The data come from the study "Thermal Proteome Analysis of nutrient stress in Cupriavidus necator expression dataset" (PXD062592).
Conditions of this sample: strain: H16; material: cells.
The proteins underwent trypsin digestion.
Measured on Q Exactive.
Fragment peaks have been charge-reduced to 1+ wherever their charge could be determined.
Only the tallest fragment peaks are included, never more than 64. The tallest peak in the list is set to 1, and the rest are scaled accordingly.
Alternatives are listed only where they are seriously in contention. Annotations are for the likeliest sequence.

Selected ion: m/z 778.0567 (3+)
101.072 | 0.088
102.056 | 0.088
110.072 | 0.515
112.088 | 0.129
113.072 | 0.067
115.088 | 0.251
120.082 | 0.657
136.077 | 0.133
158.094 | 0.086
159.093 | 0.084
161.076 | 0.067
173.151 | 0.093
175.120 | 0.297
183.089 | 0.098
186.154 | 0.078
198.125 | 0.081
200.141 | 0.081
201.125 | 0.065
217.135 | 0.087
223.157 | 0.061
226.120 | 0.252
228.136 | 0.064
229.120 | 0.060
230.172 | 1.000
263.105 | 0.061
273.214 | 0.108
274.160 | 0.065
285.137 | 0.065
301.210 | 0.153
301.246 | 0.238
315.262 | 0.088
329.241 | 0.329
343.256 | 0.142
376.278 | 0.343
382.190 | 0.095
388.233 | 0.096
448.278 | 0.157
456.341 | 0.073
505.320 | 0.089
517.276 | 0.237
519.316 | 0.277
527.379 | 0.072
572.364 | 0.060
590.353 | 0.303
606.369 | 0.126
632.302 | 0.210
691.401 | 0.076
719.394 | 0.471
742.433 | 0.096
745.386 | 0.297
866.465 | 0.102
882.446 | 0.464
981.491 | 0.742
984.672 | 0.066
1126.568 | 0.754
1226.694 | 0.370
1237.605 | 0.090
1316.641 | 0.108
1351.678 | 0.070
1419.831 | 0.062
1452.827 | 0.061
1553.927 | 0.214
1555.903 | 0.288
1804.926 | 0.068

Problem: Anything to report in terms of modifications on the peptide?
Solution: Yes, the peptide carries a TMT 6/10/11-plex tag on the N-terminus.

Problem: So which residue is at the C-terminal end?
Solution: Arginine, written R.

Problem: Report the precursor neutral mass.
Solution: Applying (m/z − 1.00728) × 3 yields 2331.148 Da.

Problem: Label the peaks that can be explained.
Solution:
175.120,y1+
388.233,y4+
517.276,y5+
632.302,y6+
745.386,y7+
882.446,y8+
1126.568,y10+
1351.678,y12+
301.210,b1+
448.278,b2+
519.316,b3+
590.353,b4+
719.394,b5+
866.465,b6+
981.491,b7+
158.094,y1-NH3+
1237.605,y11-NH3+
273.214,a1+
691.401,a5+
198.125,internal PQ-CO
201.125,internal LD-CO
226.120,internal PQ
229.120,internal LD
263.105,internal FD
285.137,internal FH
382.190,internal PFH
101.072,imm Q
102.056,imm E
110.072,imm H
112.088,imm R-NH3
120.082,imm F
230.172,intact tag

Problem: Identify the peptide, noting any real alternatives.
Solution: [TMT6plex]-AFAAEFDPQPFHLDEAAAR
Posterior probability: 99%

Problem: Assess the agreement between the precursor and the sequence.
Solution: Compared with the calculated m/z (778.0568), the error amounts to -0.2 ppm.

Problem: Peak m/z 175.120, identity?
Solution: At m/z 175.120 the ion is y1+, which denotes the last residue (R), charge 1+.

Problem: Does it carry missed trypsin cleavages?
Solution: None.

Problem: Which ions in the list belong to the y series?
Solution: y1, y4, y5, y6, y7, y8, y10 and y12.